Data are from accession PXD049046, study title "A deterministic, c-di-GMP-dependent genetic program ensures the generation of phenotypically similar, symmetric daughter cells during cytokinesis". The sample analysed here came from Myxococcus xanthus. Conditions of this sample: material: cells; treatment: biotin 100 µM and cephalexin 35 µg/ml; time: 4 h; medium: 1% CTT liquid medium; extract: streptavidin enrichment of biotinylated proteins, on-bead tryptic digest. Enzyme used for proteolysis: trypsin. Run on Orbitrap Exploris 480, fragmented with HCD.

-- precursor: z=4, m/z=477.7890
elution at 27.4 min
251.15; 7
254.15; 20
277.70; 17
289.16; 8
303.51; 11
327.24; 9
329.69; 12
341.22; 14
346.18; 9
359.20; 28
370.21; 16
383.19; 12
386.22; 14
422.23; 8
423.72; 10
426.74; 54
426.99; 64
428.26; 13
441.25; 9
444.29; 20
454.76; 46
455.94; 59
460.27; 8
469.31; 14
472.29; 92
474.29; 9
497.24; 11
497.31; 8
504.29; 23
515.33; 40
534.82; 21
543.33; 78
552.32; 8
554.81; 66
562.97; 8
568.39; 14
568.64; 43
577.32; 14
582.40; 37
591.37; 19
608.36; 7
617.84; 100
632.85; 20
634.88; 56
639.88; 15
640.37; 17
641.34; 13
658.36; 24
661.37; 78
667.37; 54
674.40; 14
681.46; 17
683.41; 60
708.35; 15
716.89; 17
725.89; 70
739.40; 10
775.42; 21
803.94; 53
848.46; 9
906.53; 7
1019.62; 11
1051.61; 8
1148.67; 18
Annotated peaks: y9 2+ at 534.82, y10 2+ at 591.37, y11 2+ at 634.88, y12 2+ at 683.41, y12 3+ at 455.94, b3 at 359.20, b4 at 472.29, b5 at 543.33, b6 at 640.37, y9-NH3 at 1051.61, y12-H2O 2+ at 674.40, a4 at 444.29, a5 at 515.33
First choice: RTTLAPSILRPEILEAK
Conf.: 0.90
Not ruled out: none found
Formula: C85H150N24O25; Calculated monoisotopic mass: 1907.1204 Da; Precursor error: +3.4 ppm; Bond coverage: 6 of 16; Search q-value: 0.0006; Residues whose order the peaks leave open: R1-T3, L9-K17
Likely also present: LKNLLVPGVEGGVTVHIPTRER, 5+, precursor 477.68. Ions: b4 at 469.31, b5 at 582.40, y5 at 658.36, b6 at 681.46